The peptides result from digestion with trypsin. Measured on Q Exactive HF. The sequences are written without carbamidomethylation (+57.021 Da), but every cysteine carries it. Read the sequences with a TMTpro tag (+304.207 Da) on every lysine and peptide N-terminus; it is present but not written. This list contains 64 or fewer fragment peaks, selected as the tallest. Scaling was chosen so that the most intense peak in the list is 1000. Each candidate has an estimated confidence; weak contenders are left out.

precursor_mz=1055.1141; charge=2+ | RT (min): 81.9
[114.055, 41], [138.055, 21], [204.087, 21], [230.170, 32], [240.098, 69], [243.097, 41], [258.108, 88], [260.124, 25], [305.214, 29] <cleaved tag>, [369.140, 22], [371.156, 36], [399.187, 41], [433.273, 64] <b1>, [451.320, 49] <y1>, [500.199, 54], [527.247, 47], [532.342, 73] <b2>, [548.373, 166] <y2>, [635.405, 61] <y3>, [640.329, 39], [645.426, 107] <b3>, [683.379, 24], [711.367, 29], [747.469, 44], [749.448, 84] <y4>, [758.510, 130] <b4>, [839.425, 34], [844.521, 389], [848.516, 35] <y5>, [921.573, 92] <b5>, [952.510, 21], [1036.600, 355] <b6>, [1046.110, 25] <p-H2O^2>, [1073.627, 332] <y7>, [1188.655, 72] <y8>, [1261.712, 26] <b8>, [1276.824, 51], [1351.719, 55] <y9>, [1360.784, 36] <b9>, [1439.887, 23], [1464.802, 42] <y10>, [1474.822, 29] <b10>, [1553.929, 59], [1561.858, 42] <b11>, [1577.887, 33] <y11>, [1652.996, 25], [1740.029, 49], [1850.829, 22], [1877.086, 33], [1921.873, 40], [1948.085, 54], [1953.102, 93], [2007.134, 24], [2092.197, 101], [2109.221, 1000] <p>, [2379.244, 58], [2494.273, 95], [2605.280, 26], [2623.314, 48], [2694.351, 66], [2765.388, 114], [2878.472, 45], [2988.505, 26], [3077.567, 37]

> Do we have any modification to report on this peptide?
Negative.

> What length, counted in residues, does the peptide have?
Residue count: 13.

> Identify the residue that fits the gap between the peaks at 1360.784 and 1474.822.
The gap equals 114.038 and corresponds to asparagine (N), which has a residue mass of 114.043.

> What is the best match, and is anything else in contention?
QVLLYDPQVNSPK (almost certain)

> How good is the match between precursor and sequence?
The m/z should be 1055.1136 in theory, so the error is +0.5 ppm.

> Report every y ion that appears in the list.
y1, y2, y3, y4, y5, y7, y8, y9, y10 and y11.

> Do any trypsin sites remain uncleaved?
No site was missed.